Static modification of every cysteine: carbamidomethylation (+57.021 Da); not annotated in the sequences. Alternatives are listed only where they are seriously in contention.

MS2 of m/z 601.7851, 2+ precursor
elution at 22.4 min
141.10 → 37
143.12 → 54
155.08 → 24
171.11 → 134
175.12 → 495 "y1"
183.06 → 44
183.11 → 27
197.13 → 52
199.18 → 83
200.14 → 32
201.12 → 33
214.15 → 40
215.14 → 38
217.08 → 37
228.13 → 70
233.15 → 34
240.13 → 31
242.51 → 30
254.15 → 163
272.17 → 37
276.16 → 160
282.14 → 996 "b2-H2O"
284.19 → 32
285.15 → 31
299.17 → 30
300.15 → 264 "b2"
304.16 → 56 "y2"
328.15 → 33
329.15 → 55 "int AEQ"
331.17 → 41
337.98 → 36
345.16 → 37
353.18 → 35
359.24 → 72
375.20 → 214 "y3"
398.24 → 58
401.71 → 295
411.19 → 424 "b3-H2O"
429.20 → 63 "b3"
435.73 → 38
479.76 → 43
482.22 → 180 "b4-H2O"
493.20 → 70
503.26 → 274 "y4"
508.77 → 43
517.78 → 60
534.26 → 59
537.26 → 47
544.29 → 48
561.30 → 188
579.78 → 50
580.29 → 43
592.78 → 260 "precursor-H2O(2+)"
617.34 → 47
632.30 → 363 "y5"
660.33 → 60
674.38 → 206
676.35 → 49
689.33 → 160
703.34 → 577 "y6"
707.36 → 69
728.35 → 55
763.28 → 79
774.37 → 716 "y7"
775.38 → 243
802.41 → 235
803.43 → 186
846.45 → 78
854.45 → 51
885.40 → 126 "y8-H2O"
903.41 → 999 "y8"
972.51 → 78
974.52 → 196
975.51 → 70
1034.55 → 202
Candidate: [Acetyl]-EKEAAEQAER
Certainty: high
Other contenders: EK[Acetyl]EAAEQAER (very low)
The doubt is over which residue is modified.
Calculated monoisotopic mass: 1201.5575 Da | Error: -1.5 ppm | Explained intensity: 57% | Source protein: SWI/SNF-related matrix-associated actin-dependent regulator of chromatin subfamily E member 1 (SMARCE1, Q969G3) | Protein positions: 304-313

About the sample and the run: Source species: Homo sapiens. Experimental condition: run type: fraction series; strain: Jurkat; material: cell lysate; extract: ubiquitinated peptides (COFRADIC enrichment); method: Q Exactive. Proteins were proteolysed with trypsin. Fragmented by HCD.